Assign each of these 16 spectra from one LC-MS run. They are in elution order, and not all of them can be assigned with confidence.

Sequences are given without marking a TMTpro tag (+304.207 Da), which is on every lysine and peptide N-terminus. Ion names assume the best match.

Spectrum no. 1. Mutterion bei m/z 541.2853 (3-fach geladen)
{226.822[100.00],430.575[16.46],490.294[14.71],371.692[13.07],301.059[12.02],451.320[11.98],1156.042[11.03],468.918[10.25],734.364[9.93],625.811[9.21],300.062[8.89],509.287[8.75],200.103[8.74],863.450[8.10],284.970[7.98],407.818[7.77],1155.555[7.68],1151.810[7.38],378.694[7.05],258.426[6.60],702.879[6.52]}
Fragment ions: nothing assigned
Sequence: none found
Measured neutral mass: 1620.834 Da

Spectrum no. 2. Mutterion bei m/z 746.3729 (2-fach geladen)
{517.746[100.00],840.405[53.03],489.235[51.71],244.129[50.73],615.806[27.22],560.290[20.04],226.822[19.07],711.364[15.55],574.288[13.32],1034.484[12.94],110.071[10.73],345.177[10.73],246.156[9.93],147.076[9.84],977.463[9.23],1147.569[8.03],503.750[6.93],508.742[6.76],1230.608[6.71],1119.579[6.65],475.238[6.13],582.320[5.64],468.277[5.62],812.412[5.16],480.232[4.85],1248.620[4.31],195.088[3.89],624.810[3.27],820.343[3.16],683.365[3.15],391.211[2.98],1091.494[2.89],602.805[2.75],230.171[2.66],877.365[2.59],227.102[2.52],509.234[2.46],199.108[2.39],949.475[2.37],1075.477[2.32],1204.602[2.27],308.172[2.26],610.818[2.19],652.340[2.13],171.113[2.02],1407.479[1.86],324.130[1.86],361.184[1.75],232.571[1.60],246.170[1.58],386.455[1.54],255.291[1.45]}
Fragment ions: nothing assigned
Sequence: no reliable match
Measured neutral mass: 1490.731 Da

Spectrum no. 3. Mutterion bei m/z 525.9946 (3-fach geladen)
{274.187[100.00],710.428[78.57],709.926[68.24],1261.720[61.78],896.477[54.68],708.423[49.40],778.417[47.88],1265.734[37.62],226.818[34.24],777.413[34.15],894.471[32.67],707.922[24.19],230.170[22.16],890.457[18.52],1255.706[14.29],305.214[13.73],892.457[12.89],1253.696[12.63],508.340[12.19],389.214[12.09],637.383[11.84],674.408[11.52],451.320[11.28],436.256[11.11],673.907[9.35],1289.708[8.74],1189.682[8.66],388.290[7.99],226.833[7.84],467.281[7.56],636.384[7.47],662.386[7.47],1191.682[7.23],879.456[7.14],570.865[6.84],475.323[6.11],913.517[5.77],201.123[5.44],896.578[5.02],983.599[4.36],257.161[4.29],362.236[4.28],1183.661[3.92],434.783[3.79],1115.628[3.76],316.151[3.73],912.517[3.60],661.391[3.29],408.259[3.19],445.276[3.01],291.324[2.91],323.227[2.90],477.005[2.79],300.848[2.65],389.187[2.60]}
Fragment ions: nothing assigned
Sequence: unassigned
Measured neutral mass: 1574.962 Da

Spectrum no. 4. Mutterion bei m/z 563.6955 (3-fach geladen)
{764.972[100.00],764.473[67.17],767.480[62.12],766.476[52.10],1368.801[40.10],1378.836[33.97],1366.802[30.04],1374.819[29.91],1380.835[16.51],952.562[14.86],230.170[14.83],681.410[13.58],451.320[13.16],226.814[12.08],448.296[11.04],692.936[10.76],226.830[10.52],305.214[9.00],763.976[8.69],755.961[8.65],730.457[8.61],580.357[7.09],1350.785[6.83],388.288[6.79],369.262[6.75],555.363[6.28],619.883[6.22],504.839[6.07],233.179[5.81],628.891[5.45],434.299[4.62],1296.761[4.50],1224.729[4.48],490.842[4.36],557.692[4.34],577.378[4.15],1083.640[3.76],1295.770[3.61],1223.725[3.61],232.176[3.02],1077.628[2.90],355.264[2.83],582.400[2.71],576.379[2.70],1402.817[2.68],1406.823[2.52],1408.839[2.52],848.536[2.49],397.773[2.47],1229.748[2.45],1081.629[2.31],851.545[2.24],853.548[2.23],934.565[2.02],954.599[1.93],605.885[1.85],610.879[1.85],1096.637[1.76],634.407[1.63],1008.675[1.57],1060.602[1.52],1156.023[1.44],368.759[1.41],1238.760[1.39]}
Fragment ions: 305.21 is tag ion | 369.26 is b1++ | 397.77 is b2++ | 448.30 is b3++ | 451.32 is y1 | 504.84 is b4++ | 555.36 is b5++ | 557.69 is precursor-H2O+++ | 580.36 is y2 | 610.88 is b6-H2O++ | 619.88 is b6++ | 681.41 is y3 | 952.56 is y6 | 1008.68 is b4 | 1238.76 is b6
Sequence: KGTLTEK - 0.90
Mass error: -0.4 ppm
Share of listed intensity explained: 15%
Measured neutral mass: 1688.065 Da

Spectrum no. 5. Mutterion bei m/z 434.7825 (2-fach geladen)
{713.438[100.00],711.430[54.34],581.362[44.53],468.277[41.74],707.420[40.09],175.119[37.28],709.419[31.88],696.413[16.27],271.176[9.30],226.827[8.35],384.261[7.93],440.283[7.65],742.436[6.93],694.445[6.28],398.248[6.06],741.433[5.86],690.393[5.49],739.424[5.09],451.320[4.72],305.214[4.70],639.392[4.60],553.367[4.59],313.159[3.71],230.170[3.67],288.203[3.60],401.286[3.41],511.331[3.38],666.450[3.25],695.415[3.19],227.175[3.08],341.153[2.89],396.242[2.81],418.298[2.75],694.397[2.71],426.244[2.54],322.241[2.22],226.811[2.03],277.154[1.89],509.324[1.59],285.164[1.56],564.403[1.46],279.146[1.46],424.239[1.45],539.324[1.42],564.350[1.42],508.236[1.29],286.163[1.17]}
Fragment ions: nothing assigned
Sequence: unknown
Measured neutral mass: 867.550 Da

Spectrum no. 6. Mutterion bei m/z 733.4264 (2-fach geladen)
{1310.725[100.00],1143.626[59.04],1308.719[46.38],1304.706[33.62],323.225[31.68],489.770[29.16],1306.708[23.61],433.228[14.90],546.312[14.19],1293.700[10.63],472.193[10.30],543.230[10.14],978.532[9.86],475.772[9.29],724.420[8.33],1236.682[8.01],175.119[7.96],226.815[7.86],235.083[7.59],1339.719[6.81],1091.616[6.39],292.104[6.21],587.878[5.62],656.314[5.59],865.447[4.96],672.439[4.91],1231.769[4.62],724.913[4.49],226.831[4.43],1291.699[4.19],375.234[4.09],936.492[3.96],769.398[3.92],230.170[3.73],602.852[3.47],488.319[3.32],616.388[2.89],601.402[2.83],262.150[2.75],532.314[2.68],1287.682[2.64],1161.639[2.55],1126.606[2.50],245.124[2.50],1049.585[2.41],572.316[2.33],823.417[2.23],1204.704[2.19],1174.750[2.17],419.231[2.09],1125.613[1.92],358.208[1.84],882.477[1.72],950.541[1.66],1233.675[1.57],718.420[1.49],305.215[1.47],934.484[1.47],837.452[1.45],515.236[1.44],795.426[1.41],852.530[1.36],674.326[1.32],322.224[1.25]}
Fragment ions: 175.12 is y1 | 245.12 is y2-NH3 | 262.15 is y2 | 305.22 is tag ion | 358.21 is y3-NH3 | 375.23 is y3 | 488.32 is y4 | 489.77 is b6++ | 546.31 is b7++ | 602.85 is b8++ | 724.42 is precursor-H2O++ | 724.91 is precursor-NH3++ | 950.54 is a6 | 978.53 is b6 | 1091.62 is b7 | 1204.70 is b8
Sequence: VEGRTMILSR - 0.50
Measured neutral mass: 1464.838 Da

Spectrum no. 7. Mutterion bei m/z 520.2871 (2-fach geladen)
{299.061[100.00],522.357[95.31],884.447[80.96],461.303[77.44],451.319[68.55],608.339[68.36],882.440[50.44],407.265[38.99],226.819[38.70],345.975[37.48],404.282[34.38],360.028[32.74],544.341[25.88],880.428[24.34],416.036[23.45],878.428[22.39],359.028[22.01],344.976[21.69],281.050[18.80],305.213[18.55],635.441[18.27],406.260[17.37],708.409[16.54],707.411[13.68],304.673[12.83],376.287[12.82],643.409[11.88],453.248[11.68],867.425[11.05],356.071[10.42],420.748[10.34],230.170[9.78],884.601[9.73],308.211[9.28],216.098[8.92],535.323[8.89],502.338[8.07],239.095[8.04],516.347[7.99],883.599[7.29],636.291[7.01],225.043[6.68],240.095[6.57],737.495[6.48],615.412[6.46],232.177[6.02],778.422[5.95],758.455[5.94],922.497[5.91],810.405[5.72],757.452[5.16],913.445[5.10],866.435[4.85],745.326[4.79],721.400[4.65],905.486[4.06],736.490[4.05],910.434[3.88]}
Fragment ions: nothing assigned
Sequence: unidentified
Measured neutral mass: 1038.560 Da
Several fragments fit a peptide of similar m/z: VGM[Oxidation]VNTLAK, 3+, precursor 519.65. Ions: 451.32 is y1 | 461.30 is b2 | 522.36 is y2 | 608.34 is b3 | 635.44 is y3 | 707.41 is b4 | 736.49 is y4 | 922.50 is b6

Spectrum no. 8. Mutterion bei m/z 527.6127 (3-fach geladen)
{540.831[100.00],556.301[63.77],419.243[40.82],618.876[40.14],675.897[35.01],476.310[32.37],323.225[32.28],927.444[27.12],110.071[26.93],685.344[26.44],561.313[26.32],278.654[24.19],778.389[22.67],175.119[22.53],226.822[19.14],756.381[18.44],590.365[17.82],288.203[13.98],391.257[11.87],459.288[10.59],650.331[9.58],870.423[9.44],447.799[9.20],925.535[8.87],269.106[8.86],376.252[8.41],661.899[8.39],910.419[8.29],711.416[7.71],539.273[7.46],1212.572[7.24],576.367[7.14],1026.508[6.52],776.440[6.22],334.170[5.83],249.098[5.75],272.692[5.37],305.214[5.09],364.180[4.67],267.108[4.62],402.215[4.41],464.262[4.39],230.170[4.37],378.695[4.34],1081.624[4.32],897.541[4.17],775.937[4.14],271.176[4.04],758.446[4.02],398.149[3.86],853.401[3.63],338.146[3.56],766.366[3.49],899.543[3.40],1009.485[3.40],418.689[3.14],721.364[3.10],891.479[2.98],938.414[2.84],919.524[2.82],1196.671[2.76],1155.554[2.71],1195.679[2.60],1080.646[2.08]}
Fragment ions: 175.12 is y1 | 305.21 is tag ion | 464.26 is y4 | 561.31 is y5 | 650.33 is b3 | 721.36 is b4 | 778.39 is b5 | 891.48 is b6
Sequence: SEEAGLEPAFAR - 0.90
Mass error: -0.3 ppm
Share of listed intensity explained: 11%
Measured neutral mass: 1579.816 Da

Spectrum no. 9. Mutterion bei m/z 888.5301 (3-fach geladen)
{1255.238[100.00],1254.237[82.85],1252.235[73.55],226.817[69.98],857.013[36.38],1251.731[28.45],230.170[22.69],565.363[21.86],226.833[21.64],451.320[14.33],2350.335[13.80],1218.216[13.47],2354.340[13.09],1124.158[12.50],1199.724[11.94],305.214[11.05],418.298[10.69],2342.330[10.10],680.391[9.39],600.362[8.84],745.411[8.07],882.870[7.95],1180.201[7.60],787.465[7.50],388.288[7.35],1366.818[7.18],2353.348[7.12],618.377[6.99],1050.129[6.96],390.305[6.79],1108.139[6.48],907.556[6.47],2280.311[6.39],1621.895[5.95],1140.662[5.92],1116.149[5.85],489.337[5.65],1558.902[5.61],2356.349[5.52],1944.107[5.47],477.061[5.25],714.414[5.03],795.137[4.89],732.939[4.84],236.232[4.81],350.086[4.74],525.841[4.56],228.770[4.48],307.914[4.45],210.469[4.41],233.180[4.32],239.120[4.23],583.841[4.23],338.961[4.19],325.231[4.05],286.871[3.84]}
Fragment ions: nothing assigned
Sequence: no peptide assigned
Measured neutral mass: 2662.568 Da

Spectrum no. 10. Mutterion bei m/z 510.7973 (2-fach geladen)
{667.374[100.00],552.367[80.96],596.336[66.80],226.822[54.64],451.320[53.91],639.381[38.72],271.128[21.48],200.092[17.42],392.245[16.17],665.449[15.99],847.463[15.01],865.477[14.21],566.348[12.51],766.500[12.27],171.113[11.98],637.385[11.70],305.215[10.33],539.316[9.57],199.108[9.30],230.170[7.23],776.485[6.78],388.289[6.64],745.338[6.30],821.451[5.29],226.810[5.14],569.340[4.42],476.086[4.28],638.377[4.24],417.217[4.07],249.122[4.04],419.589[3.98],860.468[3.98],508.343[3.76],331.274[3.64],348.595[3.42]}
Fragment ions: nothing assigned
Sequence: unidentified
Measured neutral mass: 1019.580 Da
Several fragments fit a peptide of similar m/z: SFGAPTITK, 3+, precursor 510.64. Ions: 451.32 is y1 | 539.32 is b2 | 552.37 is y2 | 596.34 is b3 | 665.45 is y3 | 667.37 is b4 | 766.50 is y4 | 865.48 is b6

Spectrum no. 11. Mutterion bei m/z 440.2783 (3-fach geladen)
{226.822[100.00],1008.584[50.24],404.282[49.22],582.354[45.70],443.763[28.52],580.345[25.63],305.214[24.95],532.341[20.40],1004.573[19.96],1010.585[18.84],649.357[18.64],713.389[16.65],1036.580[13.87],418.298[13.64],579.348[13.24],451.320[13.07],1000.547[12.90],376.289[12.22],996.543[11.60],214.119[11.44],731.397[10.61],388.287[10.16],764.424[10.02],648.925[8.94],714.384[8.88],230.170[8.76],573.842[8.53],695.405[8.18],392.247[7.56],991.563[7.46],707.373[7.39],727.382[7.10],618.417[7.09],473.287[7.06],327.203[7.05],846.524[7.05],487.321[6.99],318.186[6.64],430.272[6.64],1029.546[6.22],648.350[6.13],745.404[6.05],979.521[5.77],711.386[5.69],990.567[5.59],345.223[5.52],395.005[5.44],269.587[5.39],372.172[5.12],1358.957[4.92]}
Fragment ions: nothing assigned
Sequence: no reliable match
Measured neutral mass: 1317.813 Da

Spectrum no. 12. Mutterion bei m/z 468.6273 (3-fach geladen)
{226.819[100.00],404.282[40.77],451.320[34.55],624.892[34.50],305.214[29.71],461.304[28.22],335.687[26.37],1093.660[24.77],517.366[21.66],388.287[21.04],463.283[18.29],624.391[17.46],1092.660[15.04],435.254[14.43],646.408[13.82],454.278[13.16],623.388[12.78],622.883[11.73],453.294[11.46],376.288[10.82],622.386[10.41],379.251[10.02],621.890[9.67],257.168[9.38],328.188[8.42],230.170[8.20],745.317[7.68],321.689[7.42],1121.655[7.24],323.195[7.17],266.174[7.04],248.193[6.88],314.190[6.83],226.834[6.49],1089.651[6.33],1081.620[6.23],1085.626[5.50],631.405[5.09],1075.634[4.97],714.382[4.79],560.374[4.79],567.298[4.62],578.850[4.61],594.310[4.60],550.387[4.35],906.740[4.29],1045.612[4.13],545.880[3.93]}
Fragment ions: nothing assigned
Sequence: no confident match
Measured neutral mass: 1402.860 Da

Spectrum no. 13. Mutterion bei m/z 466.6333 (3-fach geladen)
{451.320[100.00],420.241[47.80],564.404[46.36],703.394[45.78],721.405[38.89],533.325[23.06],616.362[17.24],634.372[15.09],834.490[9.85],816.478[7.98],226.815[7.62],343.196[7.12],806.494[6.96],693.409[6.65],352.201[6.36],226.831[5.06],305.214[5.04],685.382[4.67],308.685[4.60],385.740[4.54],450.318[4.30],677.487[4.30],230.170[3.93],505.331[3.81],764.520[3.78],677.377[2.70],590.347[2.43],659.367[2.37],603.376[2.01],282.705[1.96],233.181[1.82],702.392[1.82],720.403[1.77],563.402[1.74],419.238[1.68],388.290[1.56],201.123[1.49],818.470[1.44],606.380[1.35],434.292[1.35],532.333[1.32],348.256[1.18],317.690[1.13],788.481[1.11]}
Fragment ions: 201.12 is int SL | 282.71 is y2++ | 305.21 is tag ion | 420.24 is b1 | 434.29 is y1-NH3 | 451.32 is y1 | 505.33 is a2 | 533.33 is b2 | 564.40 is y2 | 606.38 is a3 | 616.36 is b3-H2O | 634.37 is b3 | 677.49 is y3 | 693.41 is a4 | 703.39 is b4-H2O | 721.41 is b4 | 764.52 is y4 | 806.49 is a5 | 816.48 is b5-H2O | 834.49 is b5
Sequence: DITSLIK - 0.90
Mass error: -0.4 ppm
Share of listed intensity explained: 84%
Measured neutral mass: 1396.878 Da

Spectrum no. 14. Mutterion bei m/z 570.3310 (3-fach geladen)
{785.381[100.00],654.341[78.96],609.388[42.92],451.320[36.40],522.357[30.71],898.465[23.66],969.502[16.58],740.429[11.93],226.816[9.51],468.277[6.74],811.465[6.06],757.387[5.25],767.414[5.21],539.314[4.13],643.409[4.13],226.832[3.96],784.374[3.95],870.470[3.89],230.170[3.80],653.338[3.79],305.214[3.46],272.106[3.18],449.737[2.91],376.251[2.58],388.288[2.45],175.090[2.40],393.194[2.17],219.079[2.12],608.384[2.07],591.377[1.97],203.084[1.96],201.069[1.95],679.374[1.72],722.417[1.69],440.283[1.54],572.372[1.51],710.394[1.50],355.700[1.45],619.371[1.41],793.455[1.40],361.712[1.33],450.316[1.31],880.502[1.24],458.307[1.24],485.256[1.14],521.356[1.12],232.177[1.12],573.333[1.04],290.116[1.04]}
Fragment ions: 305.21 is tag ion | 355.70 is y6++ | 376.25 is b1 | 458.31 is y4 | 572.37 is b3 | 573.33 is y5 | 643.41 is b4 | 710.39 is y6 | 767.41 is y7 | 880.50 is y8
Sequence: APVAWIGHDLVAR - 0.90
Mass error: -2.0 ppm
Share of listed intensity explained: 5%
Measured neutral mass: 1707.971 Da
Probably co-isolated: YADMLAMSAK, 3+, precursor 570.31. Ions: 451.32 is y1 | 522.36 is y2 | 539.31 is b2 | 609.39 is y3 | 654.34 is b3 | 740.43 is y4 | 785.38 is b4 | 811.47 is y5 | 898.47 is b5 | 969.50 is b6

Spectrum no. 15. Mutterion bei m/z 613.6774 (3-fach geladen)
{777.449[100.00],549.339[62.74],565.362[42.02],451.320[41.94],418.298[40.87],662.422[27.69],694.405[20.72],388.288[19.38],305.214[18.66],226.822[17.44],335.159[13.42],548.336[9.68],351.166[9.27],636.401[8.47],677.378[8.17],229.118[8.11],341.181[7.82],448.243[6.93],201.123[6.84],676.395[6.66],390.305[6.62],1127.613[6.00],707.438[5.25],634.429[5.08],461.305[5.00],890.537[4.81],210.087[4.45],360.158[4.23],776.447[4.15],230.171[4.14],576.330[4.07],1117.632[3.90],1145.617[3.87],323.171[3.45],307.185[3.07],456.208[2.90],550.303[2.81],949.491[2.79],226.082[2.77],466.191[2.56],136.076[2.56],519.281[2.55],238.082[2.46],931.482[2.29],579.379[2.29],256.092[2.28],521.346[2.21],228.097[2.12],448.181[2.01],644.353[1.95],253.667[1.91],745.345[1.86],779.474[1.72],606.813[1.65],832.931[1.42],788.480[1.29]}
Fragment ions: nothing assigned
Sequence: unidentified
Measured neutral mass: 1838.010 Da

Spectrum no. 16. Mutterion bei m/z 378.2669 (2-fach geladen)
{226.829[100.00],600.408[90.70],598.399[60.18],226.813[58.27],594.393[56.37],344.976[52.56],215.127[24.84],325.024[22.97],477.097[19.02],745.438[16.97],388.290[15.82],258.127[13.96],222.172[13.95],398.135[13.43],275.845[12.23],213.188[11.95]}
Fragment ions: nothing assigned
Sequence: unassigned
Measured neutral mass: 754.519 Da

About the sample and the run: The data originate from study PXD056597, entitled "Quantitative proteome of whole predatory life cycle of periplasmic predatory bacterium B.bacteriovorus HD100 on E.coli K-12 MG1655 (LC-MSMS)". Organism of origin: Bdellovibrio bacteriovorus HD100. Conditions of this sample: strain: HD100 and K-12 MG1655; material: cell pellet; genotype: wild type; medium: Ca/HEPES buffer. Proteins were proteolysed with trypsin. Tandem mass spectra were obtained on Orbitrap Fusion Lumos.